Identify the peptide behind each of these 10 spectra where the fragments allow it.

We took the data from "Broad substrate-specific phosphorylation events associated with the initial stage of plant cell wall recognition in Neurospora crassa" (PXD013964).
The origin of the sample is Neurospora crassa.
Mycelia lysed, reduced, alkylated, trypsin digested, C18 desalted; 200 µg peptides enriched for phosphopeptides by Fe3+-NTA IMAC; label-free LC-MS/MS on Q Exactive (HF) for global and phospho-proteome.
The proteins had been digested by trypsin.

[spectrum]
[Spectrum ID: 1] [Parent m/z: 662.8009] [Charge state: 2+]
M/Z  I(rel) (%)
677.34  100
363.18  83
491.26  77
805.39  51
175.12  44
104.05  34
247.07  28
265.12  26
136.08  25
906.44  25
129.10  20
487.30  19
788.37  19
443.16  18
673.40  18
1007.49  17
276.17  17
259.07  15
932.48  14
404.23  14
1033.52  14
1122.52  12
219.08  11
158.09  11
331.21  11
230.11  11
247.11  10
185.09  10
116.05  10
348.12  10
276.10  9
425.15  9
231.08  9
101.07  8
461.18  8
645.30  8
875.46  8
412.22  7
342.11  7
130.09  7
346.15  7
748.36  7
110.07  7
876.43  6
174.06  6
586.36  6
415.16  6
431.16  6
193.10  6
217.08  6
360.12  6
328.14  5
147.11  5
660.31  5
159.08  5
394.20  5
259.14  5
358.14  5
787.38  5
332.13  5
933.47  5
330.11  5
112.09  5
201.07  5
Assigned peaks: no assignments
ID: unidentified

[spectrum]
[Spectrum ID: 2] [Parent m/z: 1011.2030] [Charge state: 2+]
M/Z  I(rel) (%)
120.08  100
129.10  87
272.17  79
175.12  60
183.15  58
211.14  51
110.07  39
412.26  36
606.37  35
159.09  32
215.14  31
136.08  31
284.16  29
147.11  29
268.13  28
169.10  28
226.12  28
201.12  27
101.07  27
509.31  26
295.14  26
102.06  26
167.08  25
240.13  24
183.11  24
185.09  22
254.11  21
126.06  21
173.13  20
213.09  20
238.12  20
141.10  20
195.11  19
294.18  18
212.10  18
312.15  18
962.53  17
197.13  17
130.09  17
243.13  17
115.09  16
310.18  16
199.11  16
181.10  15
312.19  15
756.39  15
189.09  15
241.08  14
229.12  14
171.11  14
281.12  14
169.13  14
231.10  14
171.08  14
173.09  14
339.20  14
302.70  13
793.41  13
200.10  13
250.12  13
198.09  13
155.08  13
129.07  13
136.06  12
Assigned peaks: no assignments
ID: no reliable match

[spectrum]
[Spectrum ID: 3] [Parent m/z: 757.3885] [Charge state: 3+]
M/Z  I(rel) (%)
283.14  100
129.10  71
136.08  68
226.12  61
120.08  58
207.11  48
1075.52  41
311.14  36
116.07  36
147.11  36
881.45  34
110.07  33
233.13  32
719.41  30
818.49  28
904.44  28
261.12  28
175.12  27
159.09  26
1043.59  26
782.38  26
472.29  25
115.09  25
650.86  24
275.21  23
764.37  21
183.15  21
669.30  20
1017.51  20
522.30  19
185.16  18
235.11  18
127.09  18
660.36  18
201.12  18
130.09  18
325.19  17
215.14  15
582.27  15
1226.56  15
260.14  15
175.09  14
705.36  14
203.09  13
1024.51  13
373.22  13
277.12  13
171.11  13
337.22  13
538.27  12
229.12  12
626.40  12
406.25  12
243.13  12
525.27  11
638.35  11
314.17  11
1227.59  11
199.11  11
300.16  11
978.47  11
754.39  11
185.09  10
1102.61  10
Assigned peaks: no assignments
ID: unassigned

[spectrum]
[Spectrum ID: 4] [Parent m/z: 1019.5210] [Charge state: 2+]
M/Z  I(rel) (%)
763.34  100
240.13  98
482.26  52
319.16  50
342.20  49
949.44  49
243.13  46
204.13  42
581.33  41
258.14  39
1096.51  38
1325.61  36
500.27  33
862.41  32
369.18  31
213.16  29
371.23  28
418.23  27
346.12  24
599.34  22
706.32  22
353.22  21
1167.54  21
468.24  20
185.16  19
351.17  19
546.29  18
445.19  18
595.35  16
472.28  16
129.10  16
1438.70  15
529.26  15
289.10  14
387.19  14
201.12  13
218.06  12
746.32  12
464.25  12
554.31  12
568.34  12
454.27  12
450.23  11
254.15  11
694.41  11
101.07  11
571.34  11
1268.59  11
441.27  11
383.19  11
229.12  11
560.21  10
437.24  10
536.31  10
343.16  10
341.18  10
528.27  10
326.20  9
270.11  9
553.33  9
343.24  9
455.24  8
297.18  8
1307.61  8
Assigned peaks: no assignments
ID: not identified

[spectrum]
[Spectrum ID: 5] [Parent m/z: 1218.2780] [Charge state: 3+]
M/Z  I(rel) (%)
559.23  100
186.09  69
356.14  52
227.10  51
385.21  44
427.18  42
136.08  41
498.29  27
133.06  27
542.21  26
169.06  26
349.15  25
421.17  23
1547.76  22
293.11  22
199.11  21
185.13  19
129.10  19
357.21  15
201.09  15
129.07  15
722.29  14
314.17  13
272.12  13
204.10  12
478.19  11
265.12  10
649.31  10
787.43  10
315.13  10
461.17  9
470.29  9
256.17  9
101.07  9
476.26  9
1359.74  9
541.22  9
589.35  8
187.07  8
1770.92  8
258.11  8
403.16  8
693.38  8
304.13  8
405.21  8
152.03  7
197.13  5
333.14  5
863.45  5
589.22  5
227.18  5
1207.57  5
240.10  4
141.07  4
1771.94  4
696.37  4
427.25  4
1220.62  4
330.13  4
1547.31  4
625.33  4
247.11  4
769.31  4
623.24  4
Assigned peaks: no assignments
ID: not identified

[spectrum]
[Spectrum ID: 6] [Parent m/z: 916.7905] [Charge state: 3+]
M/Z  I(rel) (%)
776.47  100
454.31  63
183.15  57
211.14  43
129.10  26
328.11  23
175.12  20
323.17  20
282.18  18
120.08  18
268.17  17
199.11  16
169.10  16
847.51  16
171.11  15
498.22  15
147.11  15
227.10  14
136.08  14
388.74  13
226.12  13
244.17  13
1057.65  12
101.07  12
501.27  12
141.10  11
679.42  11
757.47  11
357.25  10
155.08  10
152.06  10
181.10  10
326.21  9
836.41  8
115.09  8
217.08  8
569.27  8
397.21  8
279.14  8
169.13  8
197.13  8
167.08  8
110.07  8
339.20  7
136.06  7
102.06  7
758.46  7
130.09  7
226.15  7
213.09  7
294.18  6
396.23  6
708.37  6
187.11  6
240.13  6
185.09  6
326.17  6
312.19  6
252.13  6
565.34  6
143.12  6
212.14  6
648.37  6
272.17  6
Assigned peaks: no assignments
ID: unknown

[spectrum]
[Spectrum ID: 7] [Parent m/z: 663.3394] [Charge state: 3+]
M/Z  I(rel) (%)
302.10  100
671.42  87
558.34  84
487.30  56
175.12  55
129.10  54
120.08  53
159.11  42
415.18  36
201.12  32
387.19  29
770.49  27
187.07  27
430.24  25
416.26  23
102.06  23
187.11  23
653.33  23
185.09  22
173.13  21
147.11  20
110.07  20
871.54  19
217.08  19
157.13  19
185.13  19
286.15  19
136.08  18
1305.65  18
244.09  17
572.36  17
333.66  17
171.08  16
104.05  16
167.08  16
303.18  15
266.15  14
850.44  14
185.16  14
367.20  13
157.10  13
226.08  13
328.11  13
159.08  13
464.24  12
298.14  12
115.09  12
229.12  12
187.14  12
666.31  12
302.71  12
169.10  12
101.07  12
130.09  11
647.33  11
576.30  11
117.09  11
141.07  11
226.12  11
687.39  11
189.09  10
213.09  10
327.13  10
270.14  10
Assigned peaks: no assignments
ID: no peptide assigned

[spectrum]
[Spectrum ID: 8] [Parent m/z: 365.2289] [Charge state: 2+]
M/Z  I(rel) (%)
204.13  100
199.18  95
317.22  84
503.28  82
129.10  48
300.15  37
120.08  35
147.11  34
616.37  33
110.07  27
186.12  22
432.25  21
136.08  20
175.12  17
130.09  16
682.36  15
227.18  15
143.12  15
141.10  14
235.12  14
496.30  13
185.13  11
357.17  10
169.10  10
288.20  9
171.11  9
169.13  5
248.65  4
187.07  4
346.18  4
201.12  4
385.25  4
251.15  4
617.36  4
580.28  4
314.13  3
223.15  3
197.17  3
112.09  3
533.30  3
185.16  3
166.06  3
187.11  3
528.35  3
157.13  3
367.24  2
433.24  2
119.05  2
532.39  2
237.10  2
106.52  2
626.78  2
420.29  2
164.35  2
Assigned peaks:
y1-H2O: 129.10
y1-NH3: 130.09
internal LG-CO: 143.12
y1: 147.11
internal LA-CO: 157.13
internal LG: 171.11
internal LA: 185.13
y2-H2O: 186.12
internal AD: 187.07
y2-NH3: 187.11
a2: 199.18
y2: 204.13
b2: 227.18
internal LAD: 300.15
y3: 317.22
internal ADLG: 357.17
y4: 432.25
y5: 503.28
y6: 616.37
ID: LLADLGK 0.95

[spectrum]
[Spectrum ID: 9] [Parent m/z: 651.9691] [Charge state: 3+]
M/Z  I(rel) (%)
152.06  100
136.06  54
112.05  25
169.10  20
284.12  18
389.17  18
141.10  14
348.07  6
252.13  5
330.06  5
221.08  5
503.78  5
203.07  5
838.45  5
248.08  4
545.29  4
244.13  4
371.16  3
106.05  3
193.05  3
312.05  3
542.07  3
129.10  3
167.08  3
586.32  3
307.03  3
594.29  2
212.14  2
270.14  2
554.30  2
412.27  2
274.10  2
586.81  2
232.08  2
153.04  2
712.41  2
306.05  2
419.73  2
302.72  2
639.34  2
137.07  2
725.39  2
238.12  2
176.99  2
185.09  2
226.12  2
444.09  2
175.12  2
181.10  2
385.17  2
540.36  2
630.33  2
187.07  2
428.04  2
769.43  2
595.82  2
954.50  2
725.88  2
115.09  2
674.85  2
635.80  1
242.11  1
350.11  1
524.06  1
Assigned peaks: no assignments
ID: no reliable match

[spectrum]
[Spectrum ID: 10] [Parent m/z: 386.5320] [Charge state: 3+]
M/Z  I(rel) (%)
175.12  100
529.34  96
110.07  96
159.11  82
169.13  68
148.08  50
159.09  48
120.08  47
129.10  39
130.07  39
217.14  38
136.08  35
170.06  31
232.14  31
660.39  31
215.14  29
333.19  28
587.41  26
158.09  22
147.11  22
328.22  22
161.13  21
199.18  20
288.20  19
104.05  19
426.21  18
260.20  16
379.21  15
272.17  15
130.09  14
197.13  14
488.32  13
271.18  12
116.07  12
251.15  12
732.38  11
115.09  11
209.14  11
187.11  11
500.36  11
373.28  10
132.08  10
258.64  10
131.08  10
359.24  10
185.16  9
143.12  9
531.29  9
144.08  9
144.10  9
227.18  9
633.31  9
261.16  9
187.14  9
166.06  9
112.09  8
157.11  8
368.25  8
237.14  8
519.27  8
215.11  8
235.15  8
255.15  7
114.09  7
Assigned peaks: no assignments
ID: unidentified